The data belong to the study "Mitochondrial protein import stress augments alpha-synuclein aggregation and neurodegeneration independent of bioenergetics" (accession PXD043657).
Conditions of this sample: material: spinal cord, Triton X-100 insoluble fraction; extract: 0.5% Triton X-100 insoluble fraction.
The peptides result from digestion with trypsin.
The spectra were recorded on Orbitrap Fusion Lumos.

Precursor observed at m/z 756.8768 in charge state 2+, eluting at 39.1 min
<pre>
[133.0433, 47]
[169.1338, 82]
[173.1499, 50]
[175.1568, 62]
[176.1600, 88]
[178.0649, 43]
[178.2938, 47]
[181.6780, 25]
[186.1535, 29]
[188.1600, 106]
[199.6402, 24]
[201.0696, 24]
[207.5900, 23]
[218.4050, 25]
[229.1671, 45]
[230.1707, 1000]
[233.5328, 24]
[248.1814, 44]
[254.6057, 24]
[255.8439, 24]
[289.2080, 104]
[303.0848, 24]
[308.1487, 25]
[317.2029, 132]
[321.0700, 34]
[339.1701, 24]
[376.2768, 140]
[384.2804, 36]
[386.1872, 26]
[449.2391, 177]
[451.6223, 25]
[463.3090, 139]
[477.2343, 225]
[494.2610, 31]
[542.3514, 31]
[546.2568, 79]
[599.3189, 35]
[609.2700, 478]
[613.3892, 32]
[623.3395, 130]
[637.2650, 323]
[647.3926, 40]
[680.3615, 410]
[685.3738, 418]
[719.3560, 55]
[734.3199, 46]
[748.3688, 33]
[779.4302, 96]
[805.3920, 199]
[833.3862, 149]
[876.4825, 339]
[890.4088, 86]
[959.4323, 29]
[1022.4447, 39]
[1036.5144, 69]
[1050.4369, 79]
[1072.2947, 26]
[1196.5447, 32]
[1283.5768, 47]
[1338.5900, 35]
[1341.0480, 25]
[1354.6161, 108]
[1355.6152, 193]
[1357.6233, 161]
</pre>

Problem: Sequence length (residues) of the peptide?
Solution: Residues: 9.

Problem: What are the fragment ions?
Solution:
133.0433  Imm-C(cam)
230.1707  intact tag
289.2080  a1
317.2029  b1
321.0700  internal C[Carbamidomethyl]C[Carbamidomethyl]
376.2768  y1
449.2391  a2
463.3090  y2
477.2343  b2
609.2700  a3
623.3395  y3
637.2650  b3
680.3615  y4
734.3199  b4
779.4302  y5
805.3920  a5
833.3862  b5
876.4825  y6
890.4088  b6
1022.4447  a7
1036.5144  y7
1050.4369  b7
1196.5447  y8

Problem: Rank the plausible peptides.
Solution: [TMT6plex]-SC[Carbamidomethyl]C[Carbamidomethyl]PVGC[Carbamidomethyl]SK[TMT6plex]
Conf.: 99%

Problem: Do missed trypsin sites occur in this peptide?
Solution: None.